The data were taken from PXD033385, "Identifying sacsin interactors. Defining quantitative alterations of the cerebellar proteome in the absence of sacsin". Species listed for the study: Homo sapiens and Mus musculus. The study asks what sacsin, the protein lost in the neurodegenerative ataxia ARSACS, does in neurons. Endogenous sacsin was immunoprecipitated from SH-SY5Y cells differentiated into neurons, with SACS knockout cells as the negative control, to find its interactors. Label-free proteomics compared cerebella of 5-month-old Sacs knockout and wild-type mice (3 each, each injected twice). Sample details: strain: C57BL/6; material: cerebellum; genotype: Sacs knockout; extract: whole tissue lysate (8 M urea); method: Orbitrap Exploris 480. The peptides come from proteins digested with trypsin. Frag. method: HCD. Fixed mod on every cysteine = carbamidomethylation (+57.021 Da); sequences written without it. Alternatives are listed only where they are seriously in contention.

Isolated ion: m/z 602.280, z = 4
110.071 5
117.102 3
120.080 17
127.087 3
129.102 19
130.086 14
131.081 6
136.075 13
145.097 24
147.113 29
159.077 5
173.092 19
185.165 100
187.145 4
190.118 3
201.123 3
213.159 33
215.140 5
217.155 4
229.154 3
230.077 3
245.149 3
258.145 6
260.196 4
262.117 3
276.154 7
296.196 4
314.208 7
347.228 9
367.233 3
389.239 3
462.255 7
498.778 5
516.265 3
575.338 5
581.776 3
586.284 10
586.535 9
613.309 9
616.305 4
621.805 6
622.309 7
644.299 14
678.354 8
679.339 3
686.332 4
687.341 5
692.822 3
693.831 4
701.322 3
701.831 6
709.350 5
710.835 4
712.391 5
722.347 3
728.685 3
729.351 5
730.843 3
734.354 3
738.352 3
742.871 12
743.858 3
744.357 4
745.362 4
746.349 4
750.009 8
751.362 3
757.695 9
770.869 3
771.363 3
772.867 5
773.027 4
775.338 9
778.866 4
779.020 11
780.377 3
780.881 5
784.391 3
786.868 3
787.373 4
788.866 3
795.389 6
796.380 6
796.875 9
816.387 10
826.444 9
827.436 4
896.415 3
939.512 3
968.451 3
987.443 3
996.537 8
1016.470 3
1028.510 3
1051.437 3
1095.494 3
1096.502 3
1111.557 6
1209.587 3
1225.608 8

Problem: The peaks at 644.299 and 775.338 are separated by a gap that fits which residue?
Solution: The spacing comes out at 131.039. That corresponds to methionine (M), residue mass 131.040.

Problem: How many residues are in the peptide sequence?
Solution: 20 residues.

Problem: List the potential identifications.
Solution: ASERAEMM[Oxidation]ELNDRFASYIEK, fairly high, 95%

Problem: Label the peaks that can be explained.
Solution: immonium F = 120.080, y1-H2O = 129.102, y1-NH3 = 130.086, a2 = 131.081, immonium Y = 136.075, y1 = 147.113, b2 = 159.077, y2-H2O = 258.145, y2 = 276.154, y3 = 389.239, p-CH4SO⁴⁺ = 586.284, p-CH4SO⁴⁺ 13C = 586.535, a6 = 616.305, y10²⁺ = 621.805, y5-NH3 = 622.309, b6 = 644.299, y11²⁺ = 678.354, y12-NH3²⁺ = 734.354, y12²⁺ = 742.871, y18³⁺ = 750.009, b7 = 775.338, y19³⁺ = 779.020, y13-CH4SO²⁺ = 784.391, y13²⁺ = 816.387

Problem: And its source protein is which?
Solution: Glial fibrillary acidic protein (GFAP, P14136, Homo sapiens), residues 67 to 86; number of other genes with the same peptide: 1.